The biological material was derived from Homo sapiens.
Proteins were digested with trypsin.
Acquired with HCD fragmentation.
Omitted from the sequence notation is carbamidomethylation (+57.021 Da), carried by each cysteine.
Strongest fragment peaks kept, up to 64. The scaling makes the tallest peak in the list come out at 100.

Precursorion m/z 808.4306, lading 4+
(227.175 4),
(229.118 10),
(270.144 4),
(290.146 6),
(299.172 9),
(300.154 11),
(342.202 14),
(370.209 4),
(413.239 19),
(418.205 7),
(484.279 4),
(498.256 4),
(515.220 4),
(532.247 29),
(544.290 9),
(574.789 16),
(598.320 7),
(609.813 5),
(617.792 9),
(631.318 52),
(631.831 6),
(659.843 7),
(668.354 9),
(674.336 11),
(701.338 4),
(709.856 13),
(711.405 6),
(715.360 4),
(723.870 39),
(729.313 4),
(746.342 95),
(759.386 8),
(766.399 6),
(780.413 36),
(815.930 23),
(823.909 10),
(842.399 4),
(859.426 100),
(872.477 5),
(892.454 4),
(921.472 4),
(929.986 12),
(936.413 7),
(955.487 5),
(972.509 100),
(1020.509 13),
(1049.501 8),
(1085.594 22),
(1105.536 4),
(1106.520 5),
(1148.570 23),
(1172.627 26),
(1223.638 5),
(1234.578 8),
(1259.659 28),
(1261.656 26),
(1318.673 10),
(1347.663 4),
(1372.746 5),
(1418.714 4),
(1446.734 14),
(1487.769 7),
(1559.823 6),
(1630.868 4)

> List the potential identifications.
LVEAAEAHAQQLGQLALN[Deamidated]LSSIILDVNQDR
Match probability: 99%

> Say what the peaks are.
290.146	y2
418.205	y3
532.247	y4
631.318	y5
746.342	y6
859.426	y7
972.509	y8
1085.594	y9
1172.627	y10
1259.659	y11
1372.746	y12
1487.769	y13
342.202	b3
413.239	b4
484.279	b5
892.454	b9
1020.509	b10
1148.570	b11
574.789	b11^2+
1261.656	b12
1318.673	b13
659.843	b13^2+
1446.734	b14
723.870	b14^2+
1559.823	b15
780.413	b15^2+
1630.868	b16
815.930	b16^2+
872.477	b17^2+
929.986	b18^2+
515.220	y4-17
729.313	y6-17
842.399	y7-17
955.487	y8-17
715.360	b14-17^2+
921.472	b18-17^2+
227.175	II internal
229.118	VE internal
299.172	QLG internal
300.154	VEA internal
370.209	QQL internal

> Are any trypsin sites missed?
No missed sites.